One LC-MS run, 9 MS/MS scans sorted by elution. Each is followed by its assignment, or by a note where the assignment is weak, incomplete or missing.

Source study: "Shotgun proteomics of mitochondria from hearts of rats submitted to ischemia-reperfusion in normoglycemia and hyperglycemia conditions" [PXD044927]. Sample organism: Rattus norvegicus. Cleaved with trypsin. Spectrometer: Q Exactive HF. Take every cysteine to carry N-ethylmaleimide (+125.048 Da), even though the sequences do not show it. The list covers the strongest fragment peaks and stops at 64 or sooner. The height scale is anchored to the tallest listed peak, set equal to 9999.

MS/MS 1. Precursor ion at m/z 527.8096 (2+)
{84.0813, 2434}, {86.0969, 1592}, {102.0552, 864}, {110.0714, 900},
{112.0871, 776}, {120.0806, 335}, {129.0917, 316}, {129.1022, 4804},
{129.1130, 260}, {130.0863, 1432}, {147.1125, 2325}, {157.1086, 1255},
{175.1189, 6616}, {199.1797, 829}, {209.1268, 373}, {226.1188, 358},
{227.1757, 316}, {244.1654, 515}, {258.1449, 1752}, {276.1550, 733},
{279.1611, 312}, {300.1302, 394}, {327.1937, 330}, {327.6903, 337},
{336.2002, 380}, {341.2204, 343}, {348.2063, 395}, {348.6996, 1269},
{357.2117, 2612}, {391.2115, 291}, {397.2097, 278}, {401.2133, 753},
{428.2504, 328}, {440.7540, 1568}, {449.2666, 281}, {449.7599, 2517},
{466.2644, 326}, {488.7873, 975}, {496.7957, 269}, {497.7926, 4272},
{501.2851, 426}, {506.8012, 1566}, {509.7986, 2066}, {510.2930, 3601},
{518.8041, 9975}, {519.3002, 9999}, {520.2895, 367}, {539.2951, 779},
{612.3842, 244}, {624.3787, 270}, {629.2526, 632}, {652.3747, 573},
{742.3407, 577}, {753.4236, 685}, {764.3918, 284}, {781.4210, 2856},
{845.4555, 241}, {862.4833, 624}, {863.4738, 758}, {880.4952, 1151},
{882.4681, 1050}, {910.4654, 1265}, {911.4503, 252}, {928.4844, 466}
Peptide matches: none found
Neutral mass: 1053.605 Da

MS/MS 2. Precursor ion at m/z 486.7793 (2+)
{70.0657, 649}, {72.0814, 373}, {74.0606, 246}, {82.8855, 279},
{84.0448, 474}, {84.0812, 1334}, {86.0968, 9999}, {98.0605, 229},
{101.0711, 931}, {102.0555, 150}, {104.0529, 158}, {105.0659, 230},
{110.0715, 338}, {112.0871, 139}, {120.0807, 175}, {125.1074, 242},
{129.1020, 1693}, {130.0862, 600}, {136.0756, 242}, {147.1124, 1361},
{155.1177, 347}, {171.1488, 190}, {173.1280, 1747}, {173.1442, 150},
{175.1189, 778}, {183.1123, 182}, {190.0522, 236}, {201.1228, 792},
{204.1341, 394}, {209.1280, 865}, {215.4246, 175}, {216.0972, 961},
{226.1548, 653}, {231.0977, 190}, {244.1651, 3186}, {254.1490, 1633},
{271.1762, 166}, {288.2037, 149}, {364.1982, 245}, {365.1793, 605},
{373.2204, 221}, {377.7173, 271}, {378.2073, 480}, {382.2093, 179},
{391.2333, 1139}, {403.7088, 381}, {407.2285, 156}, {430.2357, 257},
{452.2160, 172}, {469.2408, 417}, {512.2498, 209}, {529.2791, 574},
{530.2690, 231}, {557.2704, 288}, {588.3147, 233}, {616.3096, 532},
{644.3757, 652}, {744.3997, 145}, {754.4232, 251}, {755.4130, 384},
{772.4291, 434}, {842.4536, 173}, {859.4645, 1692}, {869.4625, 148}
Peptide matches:
* LSQLENLR 0.70
Neutral mass: 971.544 Da
Peaks accounted for:
{70.0657, 649} = n/a, {72.0814, 373} = n/a, {74.0606, 246} = n/a, {82.8855, 279} = n/a,
{84.0448, 474} = imm(E-18), {84.0812, 1334} = n/a, {86.0968, 9999} = imm(L/I), {98.0605, 229} = n/a,
{101.0711, 931} = imm(Q), {102.0555, 150} = imm(E), {104.0529, 158} = n/a, {105.0659, 230} = n/a,
{110.0715, 338} = n/a, {112.0871, 139} = imm(R-17), {120.0807, 175} = n/a, {125.1074, 242} = n/a,
{129.1020, 1693} = n/a, {130.0862, 600} = n/a, {136.0756, 242} = n/a, {147.1124, 1361} = n/a,
{155.1177, 347} = n/a, {171.1488, 190} = n/a, {173.1280, 1747} = a2, {173.1442, 150} = n/a,
{175.1189, 778} = y1, {183.1123, 182} = b2-18, {190.0522, 236} = n/a, {201.1228, 792} = b2,
{204.1341, 394} = n/a, {209.1280, 865} = n/a, {215.4246, 175} = n/a, {216.0972, 961} = internal SQ,
{226.1548, 653} = n/a, {231.0977, 190} = n/a, {244.1651, 3186} = n/a, {254.1490, 1633} = n/a,
{271.1762, 166} = y2-17, {288.2037, 149} = y2, {364.1982, 245} = n/a, {365.1793, 605} = n/a,
{373.2204, 221} = n/a, {377.7173, 271} = y6-18(2+), {378.2073, 480} = y6-17(2+), {382.2093, 179} = n/a,
{391.2333, 1139} = n/a, {403.7088, 381} = n/a, {407.2285, 156} = n/a, {430.2357, 257} = y7(2+),
{452.2160, 172} = n/a, {469.2408, 417} = n/a, {512.2498, 209} = n/a, {529.2791, 574} = n/a,
{530.2690, 231} = n/a, {557.2704, 288} = n/a, {588.3147, 233} = n/a, {616.3096, 532} = n/a,
{644.3757, 652} = y5, {744.3997, 145} = n/a, {754.4232, 251} = y6-18, {755.4130, 384} = y6-17,
{772.4291, 434} = y6, {842.4536, 173} = n/a, {859.4645, 1692} = y7, {869.4625, 148} = n/a

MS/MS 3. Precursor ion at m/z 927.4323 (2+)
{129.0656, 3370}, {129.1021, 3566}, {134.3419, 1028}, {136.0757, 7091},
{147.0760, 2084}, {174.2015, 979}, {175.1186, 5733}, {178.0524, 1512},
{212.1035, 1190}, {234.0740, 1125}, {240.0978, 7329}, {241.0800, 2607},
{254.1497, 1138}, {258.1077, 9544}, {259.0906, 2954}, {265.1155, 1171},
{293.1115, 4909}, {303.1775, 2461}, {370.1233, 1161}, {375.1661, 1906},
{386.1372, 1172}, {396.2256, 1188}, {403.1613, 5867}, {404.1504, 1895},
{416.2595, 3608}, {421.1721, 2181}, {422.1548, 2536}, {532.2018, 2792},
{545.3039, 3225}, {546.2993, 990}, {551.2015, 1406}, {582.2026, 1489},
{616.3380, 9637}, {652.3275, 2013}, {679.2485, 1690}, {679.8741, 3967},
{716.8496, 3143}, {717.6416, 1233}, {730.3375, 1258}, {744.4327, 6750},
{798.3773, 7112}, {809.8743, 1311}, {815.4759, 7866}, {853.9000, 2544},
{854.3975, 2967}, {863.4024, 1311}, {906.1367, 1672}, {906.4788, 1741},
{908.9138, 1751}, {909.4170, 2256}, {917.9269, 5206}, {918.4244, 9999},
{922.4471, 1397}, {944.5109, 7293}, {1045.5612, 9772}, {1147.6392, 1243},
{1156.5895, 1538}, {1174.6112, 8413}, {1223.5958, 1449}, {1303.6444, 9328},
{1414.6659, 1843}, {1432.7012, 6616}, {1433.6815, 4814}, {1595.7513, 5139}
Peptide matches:
* EQYEEETEAKAELQR at M+1 0.90
PTMs: none; Molecular formula: C77H121N21O32; Share of listed intensity explained: 78%; Neutral mass: 1852.850 Da (M+1 peak)
Peaks accounted for:
{129.0656, 3370} = n/a, {129.1021, 3566} = n/a, {134.3419, 1028} = n/a, {136.0757, 7091} = imm(Y),
{147.0760, 2084} = n/a, {174.2015, 979} = n/a, {175.1186, 5733} = y1, {178.0524, 1512} = n/a,
{212.1035, 1190} = n/a, {234.0740, 1125} = n/a, {240.0978, 7329} = b2-18, {241.0800, 2607} = b2-17,
{254.1497, 1138} = n/a, {258.1077, 9544} = b2, {259.0906, 2954} = internal EE, {265.1155, 1171} = internal YE-28,
{293.1115, 4909} = internal YE, {303.1775, 2461} = y2, {370.1233, 1161} = n/a, {375.1661, 1906} = n/a,
{386.1372, 1172} = n/a, {396.2256, 1188} = n/a, {403.1613, 5867} = b3-18, {404.1504, 1895} = b3-17,
{416.2595, 3608} = y3, {421.1721, 2181} = b3, {422.1548, 2536} = internal YEE, {532.2018, 2792} = b4-18,
{545.3039, 3225} = y4, {546.2993, 990} = n/a, {551.2015, 1406} = n/a, {582.2026, 1489} = n/a,
{616.3380, 9637} = y5, {652.3275, 2013} = y11(2+), {679.2485, 1690} = b5, {679.8741, 3967} = n/a,
{716.8496, 3143} = y12(2+), {717.6416, 1233} = n/a, {730.3375, 1258} = n/a, {744.4327, 6750} = y6,
{798.3773, 7112} = y13(2+), {809.8743, 1311} = n/a, {815.4759, 7866} = y7, {853.9000, 2544} = y14-17(2+),
{854.3975, 2967} = y14-17(2+) iso1, {863.4024, 1311} = n/a, {906.1367, 1672} = n/a, {906.4788, 1741} = n/a,
{908.9138, 1751} = n/a, {909.4170, 2256} = n/a, {917.9269, 5206} = precursor-18(2+), {918.4244, 9999} = precursor-17(2+),
{922.4471, 1397} = n/a, {944.5109, 7293} = y8, {1045.5612, 9772} = y9, {1147.6392, 1243} = n/a,
{1156.5895, 1538} = y10-18, {1174.6112, 8413} = y10, {1223.5958, 1449} = n/a, {1303.6444, 9328} = y11,
{1414.6659, 1843} = y12-18, {1432.7012, 6616} = y12, {1433.6815, 4814} = n/a, {1595.7513, 5139} = y13

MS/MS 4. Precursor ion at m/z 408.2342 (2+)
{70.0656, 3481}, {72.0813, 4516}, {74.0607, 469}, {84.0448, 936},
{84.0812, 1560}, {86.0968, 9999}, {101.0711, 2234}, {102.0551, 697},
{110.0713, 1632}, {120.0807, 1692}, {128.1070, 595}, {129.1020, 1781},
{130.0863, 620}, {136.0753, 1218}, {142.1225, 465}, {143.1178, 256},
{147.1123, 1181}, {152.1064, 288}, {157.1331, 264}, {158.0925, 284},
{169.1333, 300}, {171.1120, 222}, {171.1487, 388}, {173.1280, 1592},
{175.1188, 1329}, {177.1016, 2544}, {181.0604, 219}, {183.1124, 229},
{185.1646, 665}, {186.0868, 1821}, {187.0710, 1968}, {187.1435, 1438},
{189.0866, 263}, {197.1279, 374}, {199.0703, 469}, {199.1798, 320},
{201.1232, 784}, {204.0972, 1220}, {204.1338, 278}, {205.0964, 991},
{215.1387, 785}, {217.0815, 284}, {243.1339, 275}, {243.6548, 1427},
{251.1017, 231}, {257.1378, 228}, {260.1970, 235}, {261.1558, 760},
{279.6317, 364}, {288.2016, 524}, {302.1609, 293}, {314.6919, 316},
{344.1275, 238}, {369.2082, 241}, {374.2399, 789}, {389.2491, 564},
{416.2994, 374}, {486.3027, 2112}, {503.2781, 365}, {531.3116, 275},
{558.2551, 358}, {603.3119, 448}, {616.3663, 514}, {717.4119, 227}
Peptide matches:
* ESLPTLR 0.80
Neutral mass: 814.454 Da
Peaks accounted for:
{70.0656, 3481} = imm(P), {72.0813, 4516} = n/a, {74.0607, 469} = imm(T), {84.0448, 936} = imm(E-18),
{84.0812, 1560} = n/a, {86.0968, 9999} = imm(L/I), {101.0711, 2234} = n/a, {102.0551, 697} = a1,
{110.0713, 1632} = n/a, {120.0807, 1692} = n/a, {128.1070, 595} = n/a, {129.1020, 1781} = n/a,
{130.0863, 620} = n/a, {136.0753, 1218} = n/a, {142.1225, 465} = n/a, {143.1178, 256} = n/a,
{147.1123, 1181} = n/a, {152.1064, 288} = n/a, {157.1331, 264} = n/a, {158.0925, 284} = y1-17,
{169.1333, 300} = n/a, {171.1120, 222} = n/a, {171.1487, 388} = n/a, {173.1280, 1592} = n/a,
{175.1188, 1329} = y1, {177.1016, 2544} = n/a, {181.0604, 219} = n/a, {183.1124, 229} = n/a,
{185.1646, 665} = n/a, {186.0868, 1821} = n/a, {187.0710, 1968} = n/a, {187.1435, 1438} = n/a,
{189.0866, 263} = a2, {197.1279, 374} = n/a, {199.0703, 469} = b2-18, {199.1798, 320} = n/a,
{201.1232, 784} = n/a, {204.0972, 1220} = n/a, {204.1338, 278} = n/a, {205.0964, 991} = n/a,
{215.1387, 785} = n/a, {217.0815, 284} = b2, {243.1339, 275} = n/a, {243.6548, 1427} = y4(2+),
{251.1017, 231} = n/a, {257.1378, 228} = n/a, {260.1970, 235} = n/a, {261.1558, 760} = n/a,
{279.6317, 364} = n/a, {288.2016, 524} = y2, {302.1609, 293} = n/a, {314.6919, 316} = n/a,
{344.1275, 238} = n/a, {369.2082, 241} = n/a, {374.2399, 789} = n/a, {389.2491, 564} = y3,
{416.2994, 374} = n/a, {486.3027, 2112} = y4, {503.2781, 365} = n/a, {531.3116, 275} = n/a,
{558.2551, 358} = n/a, {603.3119, 448} = n/a, {616.3663, 514} = n/a, {717.4119, 227} = n/a

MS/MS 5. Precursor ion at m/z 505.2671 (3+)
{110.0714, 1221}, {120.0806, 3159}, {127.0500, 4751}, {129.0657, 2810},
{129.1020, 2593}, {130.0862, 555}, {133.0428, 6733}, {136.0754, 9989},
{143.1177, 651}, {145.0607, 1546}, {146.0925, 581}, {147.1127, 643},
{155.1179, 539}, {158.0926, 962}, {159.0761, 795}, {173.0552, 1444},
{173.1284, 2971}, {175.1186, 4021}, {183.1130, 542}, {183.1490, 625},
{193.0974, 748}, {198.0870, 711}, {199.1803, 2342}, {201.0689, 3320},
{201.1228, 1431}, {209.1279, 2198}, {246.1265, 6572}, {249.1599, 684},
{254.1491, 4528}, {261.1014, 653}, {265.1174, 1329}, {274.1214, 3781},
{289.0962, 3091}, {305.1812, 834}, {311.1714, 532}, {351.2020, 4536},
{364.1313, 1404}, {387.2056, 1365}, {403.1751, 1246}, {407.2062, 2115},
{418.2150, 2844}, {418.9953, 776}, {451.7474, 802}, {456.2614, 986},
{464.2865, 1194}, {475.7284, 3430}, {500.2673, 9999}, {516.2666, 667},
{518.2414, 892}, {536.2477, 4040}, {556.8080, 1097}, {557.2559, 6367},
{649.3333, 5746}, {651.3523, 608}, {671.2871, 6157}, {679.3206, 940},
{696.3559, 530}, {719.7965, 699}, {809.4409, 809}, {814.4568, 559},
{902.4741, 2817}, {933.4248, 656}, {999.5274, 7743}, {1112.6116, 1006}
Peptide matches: no confident match
Neutral mass: 1512.779 Da

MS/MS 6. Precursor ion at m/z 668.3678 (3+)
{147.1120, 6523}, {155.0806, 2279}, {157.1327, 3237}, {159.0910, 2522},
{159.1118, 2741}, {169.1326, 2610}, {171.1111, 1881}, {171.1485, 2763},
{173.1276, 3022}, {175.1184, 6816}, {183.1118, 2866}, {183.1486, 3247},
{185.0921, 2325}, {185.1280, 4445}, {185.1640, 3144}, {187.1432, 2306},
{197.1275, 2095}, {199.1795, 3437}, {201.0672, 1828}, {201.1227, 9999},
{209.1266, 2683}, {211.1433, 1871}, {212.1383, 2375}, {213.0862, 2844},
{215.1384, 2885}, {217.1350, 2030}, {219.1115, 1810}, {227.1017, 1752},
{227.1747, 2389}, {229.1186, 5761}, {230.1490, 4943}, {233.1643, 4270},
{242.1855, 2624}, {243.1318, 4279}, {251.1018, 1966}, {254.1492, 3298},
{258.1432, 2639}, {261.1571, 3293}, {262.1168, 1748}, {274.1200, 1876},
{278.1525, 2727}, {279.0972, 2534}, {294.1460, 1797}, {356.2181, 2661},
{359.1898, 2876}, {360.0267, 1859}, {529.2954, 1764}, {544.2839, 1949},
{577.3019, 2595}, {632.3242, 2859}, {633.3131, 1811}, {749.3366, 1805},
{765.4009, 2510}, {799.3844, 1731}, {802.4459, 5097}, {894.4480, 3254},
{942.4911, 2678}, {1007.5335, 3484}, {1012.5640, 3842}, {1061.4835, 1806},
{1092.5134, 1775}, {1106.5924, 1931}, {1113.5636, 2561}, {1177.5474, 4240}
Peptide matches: unknown
Neutral mass: 2002.082 Da

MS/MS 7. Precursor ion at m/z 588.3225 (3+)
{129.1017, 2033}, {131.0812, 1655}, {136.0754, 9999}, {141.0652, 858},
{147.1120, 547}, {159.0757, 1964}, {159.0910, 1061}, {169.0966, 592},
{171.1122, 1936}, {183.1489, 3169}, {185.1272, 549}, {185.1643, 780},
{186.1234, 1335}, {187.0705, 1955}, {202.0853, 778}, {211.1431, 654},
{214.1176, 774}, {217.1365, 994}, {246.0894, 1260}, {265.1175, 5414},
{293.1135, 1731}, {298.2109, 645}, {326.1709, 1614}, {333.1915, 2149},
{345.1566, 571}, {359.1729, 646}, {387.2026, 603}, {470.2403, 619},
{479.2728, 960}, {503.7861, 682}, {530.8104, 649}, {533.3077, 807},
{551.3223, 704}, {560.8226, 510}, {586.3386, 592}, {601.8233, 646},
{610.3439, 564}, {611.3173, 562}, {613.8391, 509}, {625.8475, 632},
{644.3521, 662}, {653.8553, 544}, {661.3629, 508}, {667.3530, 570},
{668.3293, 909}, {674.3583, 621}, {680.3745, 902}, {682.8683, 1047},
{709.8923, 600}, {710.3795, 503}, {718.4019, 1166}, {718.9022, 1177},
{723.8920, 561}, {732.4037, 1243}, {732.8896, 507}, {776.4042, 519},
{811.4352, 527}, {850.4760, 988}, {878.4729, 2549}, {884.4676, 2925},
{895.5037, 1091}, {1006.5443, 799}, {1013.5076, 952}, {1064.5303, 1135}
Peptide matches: unknown
Neutral mass: 1761.946 Da

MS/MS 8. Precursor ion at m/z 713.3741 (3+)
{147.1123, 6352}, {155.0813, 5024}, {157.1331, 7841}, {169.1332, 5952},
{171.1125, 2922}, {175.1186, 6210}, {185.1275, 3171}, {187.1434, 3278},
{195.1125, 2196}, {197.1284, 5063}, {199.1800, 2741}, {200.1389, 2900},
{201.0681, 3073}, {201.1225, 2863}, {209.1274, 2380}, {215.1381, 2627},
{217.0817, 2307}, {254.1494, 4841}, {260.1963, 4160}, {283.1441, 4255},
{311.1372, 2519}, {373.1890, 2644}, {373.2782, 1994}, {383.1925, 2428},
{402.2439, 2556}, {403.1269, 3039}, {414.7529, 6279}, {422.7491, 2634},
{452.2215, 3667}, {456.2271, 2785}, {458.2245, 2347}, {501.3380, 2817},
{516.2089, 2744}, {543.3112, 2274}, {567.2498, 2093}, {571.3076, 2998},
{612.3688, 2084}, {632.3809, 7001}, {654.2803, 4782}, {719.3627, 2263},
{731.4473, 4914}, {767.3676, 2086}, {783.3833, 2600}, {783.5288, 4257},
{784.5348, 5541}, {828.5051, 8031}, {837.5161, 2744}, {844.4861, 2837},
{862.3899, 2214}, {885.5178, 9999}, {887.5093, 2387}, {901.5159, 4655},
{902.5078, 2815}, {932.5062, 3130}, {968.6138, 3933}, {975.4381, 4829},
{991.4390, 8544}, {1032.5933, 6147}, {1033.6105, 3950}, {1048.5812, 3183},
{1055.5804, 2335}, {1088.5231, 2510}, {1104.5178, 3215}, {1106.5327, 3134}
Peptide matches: unassigned
Neutral mass: 2137.100 Da

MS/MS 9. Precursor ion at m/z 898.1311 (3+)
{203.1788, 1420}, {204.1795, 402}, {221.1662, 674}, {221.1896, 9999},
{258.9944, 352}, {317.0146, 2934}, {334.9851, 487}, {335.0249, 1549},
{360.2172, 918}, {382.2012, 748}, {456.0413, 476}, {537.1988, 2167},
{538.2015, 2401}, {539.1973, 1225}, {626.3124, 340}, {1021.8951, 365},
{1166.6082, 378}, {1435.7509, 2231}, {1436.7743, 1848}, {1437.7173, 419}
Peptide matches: no reliable match
Neutral mass: 2691.371 Da